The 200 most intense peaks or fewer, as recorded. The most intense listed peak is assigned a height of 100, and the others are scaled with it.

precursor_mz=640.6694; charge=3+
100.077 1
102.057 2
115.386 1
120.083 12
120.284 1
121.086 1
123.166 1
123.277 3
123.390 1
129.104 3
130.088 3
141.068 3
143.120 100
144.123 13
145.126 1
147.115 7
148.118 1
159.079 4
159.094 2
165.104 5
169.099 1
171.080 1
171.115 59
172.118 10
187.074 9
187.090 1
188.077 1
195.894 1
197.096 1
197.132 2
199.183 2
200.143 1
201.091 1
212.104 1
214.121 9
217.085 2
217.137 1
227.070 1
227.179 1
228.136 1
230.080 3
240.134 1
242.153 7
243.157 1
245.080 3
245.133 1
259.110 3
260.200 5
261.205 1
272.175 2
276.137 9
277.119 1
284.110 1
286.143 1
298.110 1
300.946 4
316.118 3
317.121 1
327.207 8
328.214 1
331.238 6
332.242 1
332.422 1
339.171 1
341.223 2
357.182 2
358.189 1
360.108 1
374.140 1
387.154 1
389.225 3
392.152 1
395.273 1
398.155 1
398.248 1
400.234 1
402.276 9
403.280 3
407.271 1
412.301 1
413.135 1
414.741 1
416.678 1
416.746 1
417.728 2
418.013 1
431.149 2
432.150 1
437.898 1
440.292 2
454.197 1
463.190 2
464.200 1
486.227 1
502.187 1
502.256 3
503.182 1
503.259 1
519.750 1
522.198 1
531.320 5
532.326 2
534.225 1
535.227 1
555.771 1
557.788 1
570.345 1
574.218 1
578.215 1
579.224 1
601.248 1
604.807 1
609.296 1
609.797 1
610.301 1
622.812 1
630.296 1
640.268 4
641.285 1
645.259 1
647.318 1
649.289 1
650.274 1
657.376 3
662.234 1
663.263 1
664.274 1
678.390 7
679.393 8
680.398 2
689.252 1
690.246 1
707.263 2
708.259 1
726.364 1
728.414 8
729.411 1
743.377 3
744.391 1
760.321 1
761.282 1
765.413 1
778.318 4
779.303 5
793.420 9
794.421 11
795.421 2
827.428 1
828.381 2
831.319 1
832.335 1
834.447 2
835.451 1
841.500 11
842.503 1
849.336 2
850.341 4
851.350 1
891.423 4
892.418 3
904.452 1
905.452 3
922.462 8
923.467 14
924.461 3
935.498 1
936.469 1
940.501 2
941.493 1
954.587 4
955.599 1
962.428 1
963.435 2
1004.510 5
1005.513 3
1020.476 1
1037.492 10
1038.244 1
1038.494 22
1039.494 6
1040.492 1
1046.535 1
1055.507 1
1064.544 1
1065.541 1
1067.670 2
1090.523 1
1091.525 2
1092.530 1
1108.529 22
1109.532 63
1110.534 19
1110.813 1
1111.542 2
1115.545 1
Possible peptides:
1. TDNKGNLIETPNDTFLK (90%)
Modifications: none
Elemental formula: C83H134N22O30
Bond coverage: 9 of 16
Organism: Leuconostoc gasicomitatum
Observed mass: 1918.986 Da
Order not shown by the fragments: T1-D2, N3-N6, P11-T14
Fragment matches:
- 102.06: imm E
- 120.08: imm F
- 121.09: imm F+i
- 129.10: y1-H2O
- 130.09: y1-NH3
- 147.12: y1
- 148.12: y1+i
- 217.09: b2
- 260.20: y2
- 261.21: y2+i
- 407.27: y3
- 417.73: y7(2+)
- 630.30: b6
- 743.38: b7
- 834.45: y7
- 835.45: y7+i
- 935.50: y8
- 1046.54: y9-H2O
- 1064.54: y9
- 1065.54: y9+i
Probable co-eluting peptide: AVADEDFEAALK, charge 2, m/z 639.82; its peaks: b2 171.12, b3 242.15, y3 331.24, b4 357.18, y4 402.28, b5 486.23, y5 531.32, y6 678.39, y7 793.42, y8 922.46, y9 1037.49, y10 1108.53

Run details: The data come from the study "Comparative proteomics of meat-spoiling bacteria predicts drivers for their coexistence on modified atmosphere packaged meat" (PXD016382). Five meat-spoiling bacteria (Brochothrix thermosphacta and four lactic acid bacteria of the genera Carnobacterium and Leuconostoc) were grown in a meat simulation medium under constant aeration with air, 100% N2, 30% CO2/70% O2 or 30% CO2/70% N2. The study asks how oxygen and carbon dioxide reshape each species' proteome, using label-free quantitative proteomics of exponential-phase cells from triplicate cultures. Experimental condition: material: bacterial cells; medium: meat simulation medium; time: exponential growth phase. The proteins had been digested by trypsin. Peptides were fragmented with HCD and the spectra were recorded on Q Exactive HF-X.